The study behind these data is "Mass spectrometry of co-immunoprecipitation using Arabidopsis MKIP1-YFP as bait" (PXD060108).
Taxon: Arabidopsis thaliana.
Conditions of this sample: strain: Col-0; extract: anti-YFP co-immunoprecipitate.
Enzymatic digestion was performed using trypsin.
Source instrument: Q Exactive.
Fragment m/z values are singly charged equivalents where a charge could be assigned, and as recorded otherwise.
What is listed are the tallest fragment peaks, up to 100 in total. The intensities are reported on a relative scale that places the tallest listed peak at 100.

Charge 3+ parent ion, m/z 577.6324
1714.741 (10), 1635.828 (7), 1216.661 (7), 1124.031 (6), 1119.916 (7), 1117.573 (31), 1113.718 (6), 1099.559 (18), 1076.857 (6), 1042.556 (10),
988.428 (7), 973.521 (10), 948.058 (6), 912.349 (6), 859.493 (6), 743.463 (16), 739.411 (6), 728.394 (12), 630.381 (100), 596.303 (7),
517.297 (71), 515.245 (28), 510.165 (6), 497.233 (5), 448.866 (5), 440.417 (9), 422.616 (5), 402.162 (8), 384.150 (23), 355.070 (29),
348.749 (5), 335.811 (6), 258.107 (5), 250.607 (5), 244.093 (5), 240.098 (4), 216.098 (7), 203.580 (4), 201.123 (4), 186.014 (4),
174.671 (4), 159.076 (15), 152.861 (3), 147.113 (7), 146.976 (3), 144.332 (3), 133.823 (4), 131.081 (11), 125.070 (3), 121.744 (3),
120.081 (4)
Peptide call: SAGADIVGSDDLIEQIK (secure, 99%)
Backbone bonds with an ion: 10 of 16
Observed mass: 1729.875 Da
Order taken from the database: S1-A2, A4-D5, G8-S9, E14-I16
Ion assignments: 147.113 [y1], 517.297 [y4], 630.381 [y5], 743.463 [y6], 973.521 [y8], 1117.573 [y10], 159.076 [b2], 216.098 [b3], 402.162 [b5], 515.245 [b6], 988.428 [b11], 1099.559 [y10-H2O], 384.150 [b5-H2O], 497.233 [b6-H2O], 596.303 [b7-H2O], 131.081 [a2], 240.098 [int(EQ-H2O)], 244.093 [int(GAD)], 258.107 [int(EQ)]